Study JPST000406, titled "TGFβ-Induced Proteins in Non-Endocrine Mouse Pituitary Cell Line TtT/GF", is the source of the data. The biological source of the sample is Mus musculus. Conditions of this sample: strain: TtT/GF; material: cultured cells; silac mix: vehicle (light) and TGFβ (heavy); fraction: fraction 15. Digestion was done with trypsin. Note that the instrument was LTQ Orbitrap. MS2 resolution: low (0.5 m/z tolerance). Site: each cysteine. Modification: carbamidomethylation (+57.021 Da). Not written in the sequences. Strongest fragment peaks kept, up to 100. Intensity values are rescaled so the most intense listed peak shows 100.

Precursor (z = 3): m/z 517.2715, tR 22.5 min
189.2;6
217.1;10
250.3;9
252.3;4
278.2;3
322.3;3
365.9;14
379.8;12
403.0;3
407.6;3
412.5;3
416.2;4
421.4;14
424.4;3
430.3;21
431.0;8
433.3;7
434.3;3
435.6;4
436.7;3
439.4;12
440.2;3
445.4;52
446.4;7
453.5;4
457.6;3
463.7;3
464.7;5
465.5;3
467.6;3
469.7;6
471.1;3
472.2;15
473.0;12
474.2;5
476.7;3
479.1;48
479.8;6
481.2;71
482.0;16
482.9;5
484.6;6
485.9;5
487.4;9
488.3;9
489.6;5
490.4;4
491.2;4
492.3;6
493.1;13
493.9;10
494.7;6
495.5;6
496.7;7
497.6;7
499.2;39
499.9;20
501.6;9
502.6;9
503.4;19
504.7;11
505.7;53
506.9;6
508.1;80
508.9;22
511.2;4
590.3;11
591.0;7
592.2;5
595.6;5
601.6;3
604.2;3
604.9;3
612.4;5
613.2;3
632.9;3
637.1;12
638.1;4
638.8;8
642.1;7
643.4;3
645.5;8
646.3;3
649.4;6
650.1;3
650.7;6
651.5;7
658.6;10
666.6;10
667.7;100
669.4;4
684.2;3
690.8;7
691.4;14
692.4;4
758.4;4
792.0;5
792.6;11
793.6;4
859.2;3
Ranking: {"SEGPHHITSTPGVPK[Label:13C(6)]": "very strong"}
Modified residues: a heavy SILAC label on K15 | Chemical formula: C61[13C]6H106N20O22 | Theoretical neutral mass: 1548.7992 Da | Error: -4.2 ppm | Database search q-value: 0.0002 | From protein: Signal-induced proliferation-associated 1-like protein 1 (Sipa1l1, Q8C0T5) | Residues: 59-73 | Protein's organism: Mus musculus | Precursor neutral mass: 1548.793 Da
Peaks accounted for:
m/z 250.3: y2
m/z 503.4: y5
m/z 691.4: y7
m/z 792.6: y8
m/z 590.3: y11++
m/z 638.8: y12++
m/z 667.7: y13++
m/z 445.4: y13+++
m/z 217.1: b2
m/z 508.1: b5
m/z 758.4: b7
m/z 379.8: b7++
m/z 430.3: b8++
m/z 658.6: y13-H2O++
m/z 421.4: b8-H2O++
m/z 508.9: b5 isotope
m/z 692.4: y7 isotope
m/z 793.6: y8 isotope